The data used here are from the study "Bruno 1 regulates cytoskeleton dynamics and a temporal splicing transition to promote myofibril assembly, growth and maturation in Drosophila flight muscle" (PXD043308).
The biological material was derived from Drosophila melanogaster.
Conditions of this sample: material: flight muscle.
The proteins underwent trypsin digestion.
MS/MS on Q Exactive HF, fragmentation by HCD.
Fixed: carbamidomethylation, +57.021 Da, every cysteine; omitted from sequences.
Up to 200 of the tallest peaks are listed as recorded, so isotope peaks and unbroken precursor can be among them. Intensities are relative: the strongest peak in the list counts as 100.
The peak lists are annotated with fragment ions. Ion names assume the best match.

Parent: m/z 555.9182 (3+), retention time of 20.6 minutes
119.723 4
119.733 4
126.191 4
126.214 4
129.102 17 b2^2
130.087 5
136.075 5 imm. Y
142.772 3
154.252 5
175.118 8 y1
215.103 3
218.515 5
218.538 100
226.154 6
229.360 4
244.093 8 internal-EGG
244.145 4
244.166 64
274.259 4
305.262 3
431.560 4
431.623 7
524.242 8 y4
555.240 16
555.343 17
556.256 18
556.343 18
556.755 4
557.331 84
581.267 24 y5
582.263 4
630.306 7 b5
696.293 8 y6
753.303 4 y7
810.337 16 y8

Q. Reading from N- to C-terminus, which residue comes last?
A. That is arginine (R).

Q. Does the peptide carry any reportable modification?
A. Negative.

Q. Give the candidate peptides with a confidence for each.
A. KKEDEPEGGDGGYER, 0.99